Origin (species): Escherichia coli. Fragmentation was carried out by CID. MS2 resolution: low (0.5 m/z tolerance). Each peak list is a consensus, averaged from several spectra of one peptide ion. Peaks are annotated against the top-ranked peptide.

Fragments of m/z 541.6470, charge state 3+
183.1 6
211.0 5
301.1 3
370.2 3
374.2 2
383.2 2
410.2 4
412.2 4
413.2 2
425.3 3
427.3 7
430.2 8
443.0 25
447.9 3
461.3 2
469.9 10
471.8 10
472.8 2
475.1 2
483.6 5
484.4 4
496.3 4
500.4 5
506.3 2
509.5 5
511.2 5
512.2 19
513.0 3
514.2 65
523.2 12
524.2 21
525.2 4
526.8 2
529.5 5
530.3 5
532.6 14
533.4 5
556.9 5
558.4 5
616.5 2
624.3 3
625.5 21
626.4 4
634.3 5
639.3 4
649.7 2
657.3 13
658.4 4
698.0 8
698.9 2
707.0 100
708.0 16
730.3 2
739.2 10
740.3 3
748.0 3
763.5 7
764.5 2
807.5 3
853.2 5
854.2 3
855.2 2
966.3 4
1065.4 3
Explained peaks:
y4: 430.2
y5: 558.4
y6: 657.3
y8^2: 443.0
y9^2: 500.4
y10^2: 556.9
y11^2: 625.5
y12^2: 707.0
y12^3: 471.8
y13^2: 763.5
b2: 211.0
b3: 374.2
b4: 511.2
b5: 624.3
b6: 739.2
b7: 853.2
b7^2: 427.3
b8: 966.3
b8^2: 483.6
b9: 1065.4
y4-H2O: 412.2
y6-H2O: 639.3
b9-H2O^2: 524.2
a2: 183.1
y6 iso1: 658.4
b6 iso1: 740.3
b7 iso1: 854.2
Candidates:
* PIYHIDNIVKPVSK (secure)
Modifications: none
Formula: C76H123N19O20
Calculated monoisotopic mass: 1621.9192 Da
Explained intensity: 55%
Bonds covered: 10 of 13
Protein: Phosphoenolpyruvate carboxykinase (ATP) (pckA, P22259)
Position in protein: 337-350
Order not fixed by the main ion series: P11-K14